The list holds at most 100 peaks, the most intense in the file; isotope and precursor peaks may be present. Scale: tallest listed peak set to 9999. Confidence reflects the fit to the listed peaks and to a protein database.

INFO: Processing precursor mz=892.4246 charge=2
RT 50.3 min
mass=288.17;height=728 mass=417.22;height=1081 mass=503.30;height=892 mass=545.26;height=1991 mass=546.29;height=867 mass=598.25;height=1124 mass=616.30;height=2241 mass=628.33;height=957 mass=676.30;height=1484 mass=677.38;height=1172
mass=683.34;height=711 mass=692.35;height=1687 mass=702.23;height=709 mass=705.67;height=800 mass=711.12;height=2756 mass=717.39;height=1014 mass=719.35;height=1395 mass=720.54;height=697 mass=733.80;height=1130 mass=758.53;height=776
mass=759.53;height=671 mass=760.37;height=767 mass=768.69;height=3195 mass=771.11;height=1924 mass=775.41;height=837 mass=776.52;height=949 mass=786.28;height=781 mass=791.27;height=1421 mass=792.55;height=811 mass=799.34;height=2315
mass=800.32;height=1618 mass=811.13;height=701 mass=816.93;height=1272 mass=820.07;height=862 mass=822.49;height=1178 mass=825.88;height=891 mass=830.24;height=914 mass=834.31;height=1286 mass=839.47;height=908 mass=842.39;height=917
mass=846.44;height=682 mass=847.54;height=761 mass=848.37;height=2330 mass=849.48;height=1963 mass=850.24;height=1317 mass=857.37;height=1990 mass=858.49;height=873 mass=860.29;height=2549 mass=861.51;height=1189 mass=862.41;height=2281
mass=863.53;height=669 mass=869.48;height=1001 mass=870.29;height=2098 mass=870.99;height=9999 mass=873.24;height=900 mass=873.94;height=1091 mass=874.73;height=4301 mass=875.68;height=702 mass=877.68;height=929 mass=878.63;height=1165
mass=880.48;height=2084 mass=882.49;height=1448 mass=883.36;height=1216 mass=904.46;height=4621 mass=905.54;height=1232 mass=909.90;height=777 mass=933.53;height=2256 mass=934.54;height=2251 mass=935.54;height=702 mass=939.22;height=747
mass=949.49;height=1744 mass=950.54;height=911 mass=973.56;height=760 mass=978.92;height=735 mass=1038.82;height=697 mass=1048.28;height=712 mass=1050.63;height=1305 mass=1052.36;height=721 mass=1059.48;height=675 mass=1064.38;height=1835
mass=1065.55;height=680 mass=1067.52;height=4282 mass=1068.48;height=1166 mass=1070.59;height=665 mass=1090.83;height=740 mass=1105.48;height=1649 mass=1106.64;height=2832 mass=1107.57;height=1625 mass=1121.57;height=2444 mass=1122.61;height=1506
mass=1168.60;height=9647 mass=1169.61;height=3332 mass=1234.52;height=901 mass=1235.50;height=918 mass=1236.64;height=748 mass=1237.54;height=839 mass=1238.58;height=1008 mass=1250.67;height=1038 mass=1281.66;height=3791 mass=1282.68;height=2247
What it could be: {"GEMK(cam)ITYGQC(cam)GDVLR": 0.45, "(cam)-GEMKITYGQC(cam)GDVLR": 0.20}
Peak annotations (best match): 288.17 y2+, 719.35 y6+, 847.54 y7+, 904.46 y8+, 1067.52 y9+, 1168.60 y10+, 1281.66 y11+, 503.30 b4+, 616.30 b5+, 717.39 b6+, 880.48 b7+, 1065.55 b9+, 598.25 b5-H2O+, 862.41 b7-H2O+, 720.54 y6+ iso1, 905.54 y8+ iso1, 1068.48 y9+ iso1, 1169.61 y10+ iso1

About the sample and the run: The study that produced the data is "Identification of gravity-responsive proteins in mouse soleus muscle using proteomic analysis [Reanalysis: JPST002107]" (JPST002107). Taxonomy: Mus musculus. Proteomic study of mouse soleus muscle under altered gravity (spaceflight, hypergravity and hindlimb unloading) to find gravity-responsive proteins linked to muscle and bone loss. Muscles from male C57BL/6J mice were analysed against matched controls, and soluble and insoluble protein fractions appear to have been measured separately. For digestion, trypsin was used. Acquired on LTQ Orbitrap Elite with CID. Fragment m/z values are accurate only to about 0.5.